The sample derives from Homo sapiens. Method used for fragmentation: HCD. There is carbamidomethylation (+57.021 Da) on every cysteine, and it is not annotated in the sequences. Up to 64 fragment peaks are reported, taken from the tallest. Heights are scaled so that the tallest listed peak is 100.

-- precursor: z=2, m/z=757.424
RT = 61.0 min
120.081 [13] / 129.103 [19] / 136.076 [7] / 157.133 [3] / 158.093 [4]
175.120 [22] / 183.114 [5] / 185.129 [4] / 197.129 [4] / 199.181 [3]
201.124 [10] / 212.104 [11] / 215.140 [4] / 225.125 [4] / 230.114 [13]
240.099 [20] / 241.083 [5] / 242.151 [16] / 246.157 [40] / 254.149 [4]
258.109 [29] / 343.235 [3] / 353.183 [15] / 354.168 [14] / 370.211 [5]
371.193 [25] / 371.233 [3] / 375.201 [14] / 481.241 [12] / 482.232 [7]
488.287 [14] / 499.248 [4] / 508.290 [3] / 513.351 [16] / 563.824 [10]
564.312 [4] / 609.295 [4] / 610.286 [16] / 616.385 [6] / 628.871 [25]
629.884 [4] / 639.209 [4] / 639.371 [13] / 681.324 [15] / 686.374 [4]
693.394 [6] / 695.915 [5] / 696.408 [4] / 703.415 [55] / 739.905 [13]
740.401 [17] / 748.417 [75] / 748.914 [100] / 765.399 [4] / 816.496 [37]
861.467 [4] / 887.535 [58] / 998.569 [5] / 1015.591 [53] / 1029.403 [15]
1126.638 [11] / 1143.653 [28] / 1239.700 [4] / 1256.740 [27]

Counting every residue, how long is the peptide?
13 amino acid residues.

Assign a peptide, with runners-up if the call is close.
QELQQAISKLEAR (confidence 99%)

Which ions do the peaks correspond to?
int(AI-CO) 157.133; y1-NH3 158.093; y1 175.120; int(IS-H2O) 183.114; int(AI) 185.129; int(IS) 201.124; a2 230.114; b2-H2O 240.099; b2-NH3 241.083; int(LQ) 242.151; y2 246.157; b2 258.109; b3-H2O 353.183; b3-NH3 354.168; int(LQQ) 370.211; b3 371.193; int(KLE) 371.233; y3 375.201; b4-H2O 481.241; b4-NH3 482.232; y4 488.287; b4 499.248; b5-H2O 609.295; b5-NH3 610.286; y5 616.385; y11²⁺ 628.871; b6-NH3 681.324; y12²⁺ 693.394; y6 703.415; precursor-H2O²⁺ 748.417; precursor-NH3²⁺ 748.914; y7 816.496; y8 887.535; y9-NH3 998.569; y9 1015.591; y10 1143.653; y11-NH3 1239.700; y11 1256.740

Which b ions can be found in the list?
b2, b3 and b4.

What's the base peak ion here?
m/z 748.914, ion precursor-NH3²⁺, the whole peptide after loss of ammonia.

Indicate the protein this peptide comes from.
Elongation factor 1-delta (EEF1D, P29692), residues 99 to 111.